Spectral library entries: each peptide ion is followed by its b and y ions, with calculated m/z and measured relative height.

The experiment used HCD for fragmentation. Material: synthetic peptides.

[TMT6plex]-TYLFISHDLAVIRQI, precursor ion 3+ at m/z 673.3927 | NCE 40
132.10[5] (y1)
331.22[16] (b1)
416.26[9] (y3)
494.28[41] (b2)
529.35[14] (y4)
532.81[7] (y9++)
603.82[30] (b8++)
607.37[92] (b3)
628.41[20] (y5)
660.36[5] (b9++)
695.88[9] (b10++)
699.45[45] (y6)
754.43[100] (b4)
812.54[49] (y7)
867.52[28] (b5)
927.56[43] (y8)
954.55[20] (b6)
1064.62[7] (y9)
1151.65[13] (y10)

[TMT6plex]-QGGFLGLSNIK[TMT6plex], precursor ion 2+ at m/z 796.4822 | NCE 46
358.23[94] (b1)
376.28[91] (y1)
415.25[47] (b2)
472.27[100] (b3)
489.36[29] (y2)
603.40[14] (y3)
619.34[94] (b4)
690.43[19] (y4)
732.42[36] (b5)
789.45[56] (b6)
803.52[4] (y5)
860.54[8] (y6)
902.53[11] (b7)
973.62[3] (y7)
989.56[6] (b8)
1103.60[8] (b9)
1234.74[2] (y10)

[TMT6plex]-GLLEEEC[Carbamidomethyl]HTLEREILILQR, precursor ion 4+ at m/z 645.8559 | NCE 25
175.12[22] (y1)
265.18[4] (y4++)
287.19[2] (b1)
303.18[7] (y2)
400.28[20] (b2)
416.26[22] (y3)
507.64[40] (y12+++)
513.36[38] (b3)
520.83[17] (y8++)
529.35[30] (y4)
560.98[71] (y13+++)
566.29[10] (b12+++)
599.29[37] (b8++)
603.99[25] (y14+++)
609.30[22] (b13+++)
642.40[94] (b4)
649.82[18] (b9++)
684.69[39] (b15+++)
690.02[5] (y16+++)
692.42[100] (y11++)
706.36[5] (b10++)
722.39[18] (b16+++)
755.51[8] (y6)
760.08[4] (b17+++)
760.95[79] (y12++)
770.88[10] (b11++)
771.45[51] (b5)
802.77[8] (b18+++)
840.96[45] (y13++)
884.56[6] (y7)
900.49[64] (b6)
905.49[25] (y14++)
913.45[4] (b13++)
970.01[16] (y15++)
1026.54[7] (b15++)
1060.52[28] (b7)
1083.08[3] (b16++)

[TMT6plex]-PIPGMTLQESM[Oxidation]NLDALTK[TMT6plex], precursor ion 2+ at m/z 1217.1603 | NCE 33
327.22[4] (b1)
376.28[25] (y1)
440.31[100] (b2)
477.32[23] (y2)
590.41[12] (y3)
594.38[4] (b4)
661.44[42] (y4)
725.42[10] (b5)
776.47[8] (y5)
826.47[6] (b6)
889.56[4] (y6)
939.55[6] (b7)
997.51[4] (y16++)
1003.60[2] (y7)
1067.61[6] (b8)
1150.63[6] (y8)
1196.65[6] (b9)
1366.71[2] (y10)
1430.72[2] (b11)
1708.90[2] (y13)

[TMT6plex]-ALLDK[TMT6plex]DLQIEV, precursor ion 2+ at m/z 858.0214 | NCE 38
301.21[30] (b1)
414.29[23] (b2)
500.33[6] (b5++)
527.38[11] (b3)
557.85[97] (b6++)
614.39[30] (b7++)
642.40[35] (b4)
678.42[100] (b8++)
734.96[24] (b9++)
799.48[22] (b10++)
999.66[1] (b5)
1073.64[10] (y7)
1114.69[6] (b6)
1188.67[3] (y8)
1227.77[2] (b7)
1301.75[3] (y9)
1355.83[1] (b8)
1414.84[2] (y10)

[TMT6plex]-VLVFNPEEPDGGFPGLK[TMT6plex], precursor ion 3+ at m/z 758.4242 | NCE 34
322.22[22] (y4++)
329.24[6] (b1)
376.28[18] (y1)
442.32[14] (b2)
489.36[6] (y2)
541.39[29] (b3)
546.38[15] (y3)
558.82[11] (y9++)
643.43[100] (y4)
688.46[25] (b4)
790.50[5] (y5)
802.50[59] (b5)
847.52[3] (y6)
904.55[9] (y7)
1019.57[2] (y8)
1028.60[9] (b7)
1116.63[20] (y9)
1157.64[25] (b8)

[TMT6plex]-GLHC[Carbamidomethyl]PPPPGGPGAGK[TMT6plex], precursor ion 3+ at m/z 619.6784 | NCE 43
269.17[35] (b3++)
287.19[31] (b1)
329.71[15] (y5++)
349.19[91] (b4++)
358.22[4] (y6++)
376.28[18] (y1)
397.71[22] (b5++)
400.28[98] (b2)
433.30[54] (y2)
435.26[15] (y8++)
446.24[4] (b6++)
483.78[50] (y9++)
504.33[20] (y3)
532.31[8] (y10++)
537.33[100] (b3)
561.36[28] (y4)
580.83[2] (y11++)
658.41[34] (y5)
697.37[31] (b4)
715.43[22] (y6)
772.45[31] (y7)
794.42[2] (b5)
869.50[54] (y8)
966.56[21] (y9)
1063.61[3] (y10)

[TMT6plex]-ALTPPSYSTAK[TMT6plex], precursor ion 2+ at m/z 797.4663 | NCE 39
301.21[87] (b1)
376.28[34] (y1)
414.29[100] (b2)
447.31[23] (y2)
491.77[7] (y7++)
515.34[98] (b3)
540.30[42] (y8++)
548.36[18] (y3)
612.39[1] (b4)
635.39[23] (y4)
796.48[3] (b6)
798.46[13] (y5)
885.49[12] (y6)
959.54[2] (b7)
982.54[28] (y7)
1046.57[2] (b8)
1079.59[78] (y8)
1147.62[1] (b9)
1180.64[10] (y9)
1218.66[1] (b10)
1293.73[3] (y10)

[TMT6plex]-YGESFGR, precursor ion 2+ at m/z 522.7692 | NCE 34
175.12[100] (y1)
232.14[12] (y2)
379.21[8] (y3)
393.23[27] (b1)
450.26[11] (b2)
466.24[79] (y4)
579.30[63] (b3)
595.28[4] (y5)
652.30[32] (y6)
666.33[51] (b4)
813.40[33] (b5)
870.42[34] (b6)